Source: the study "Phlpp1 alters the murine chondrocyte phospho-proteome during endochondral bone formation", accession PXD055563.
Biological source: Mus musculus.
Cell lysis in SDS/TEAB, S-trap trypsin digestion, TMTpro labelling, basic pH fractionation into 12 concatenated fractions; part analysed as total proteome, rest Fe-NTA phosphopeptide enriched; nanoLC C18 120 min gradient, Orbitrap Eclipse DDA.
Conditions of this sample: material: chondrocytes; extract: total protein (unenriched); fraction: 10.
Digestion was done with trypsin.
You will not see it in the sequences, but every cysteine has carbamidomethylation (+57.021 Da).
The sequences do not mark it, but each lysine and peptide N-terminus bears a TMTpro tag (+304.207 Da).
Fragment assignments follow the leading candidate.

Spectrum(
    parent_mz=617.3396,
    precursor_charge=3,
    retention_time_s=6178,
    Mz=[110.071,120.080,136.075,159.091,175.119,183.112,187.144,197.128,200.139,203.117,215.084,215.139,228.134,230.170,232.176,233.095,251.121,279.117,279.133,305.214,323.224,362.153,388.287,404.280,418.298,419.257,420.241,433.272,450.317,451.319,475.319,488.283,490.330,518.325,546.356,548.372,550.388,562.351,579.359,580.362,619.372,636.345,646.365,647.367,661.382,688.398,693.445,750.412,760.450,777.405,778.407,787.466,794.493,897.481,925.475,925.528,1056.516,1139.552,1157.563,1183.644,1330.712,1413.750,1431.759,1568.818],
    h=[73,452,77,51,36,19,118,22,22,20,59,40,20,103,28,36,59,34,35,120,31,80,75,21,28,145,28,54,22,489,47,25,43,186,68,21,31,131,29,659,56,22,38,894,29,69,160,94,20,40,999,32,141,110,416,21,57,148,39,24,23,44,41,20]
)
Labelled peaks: 120.080 = immonium F, 187.144 = int TI-CO, 197.128 = int TI-H2O, 215.084 = int MT-H2O, 215.139 = int TI, 233.095 = int MT, 251.121 = int MF-CO, 279.117 = int MF, 305.214 = cleaved tag, 419.257 = b(1)+, 451.319 = y(1)+, 490.330 = a(2)+, 518.325 = b(2)+, 562.351 = y(2)-H2O+, 580.362 = y(2)+, 619.372 = a(3)+, 647.367 = b(3)+, 693.445 = y(3)+, 750.412 = a(4)+, 778.407 = b(4)+, 794.493 = y(4)+, 897.481 = a(5)+, 925.475 = b(5)+, 925.528 = y(5)+, 1056.516 = b(6)+, 1139.552 = b(7)-H2O+, 1157.563 = b(7)+, 1413.750 = y(9)-H2O+, 1431.759 = y(9)+
Likeliest peptide: NVEMFMTIEK
Estimated probability: 99%
Modified residues: only the fixed ones; Molecular formula: C70[13C]14H138N14[15N]4O23S2; Precursor mass error: -0.3 ppm; Intensity explained: 81%; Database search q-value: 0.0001; From protein: SWI/SNF complex subunit SMARCC2 (Smarcc2, Q6PDG5); Protein's organism: Mus musculus; Precursor neutral mass: 1848.997 Da; Residues whose order the peaks leave open: none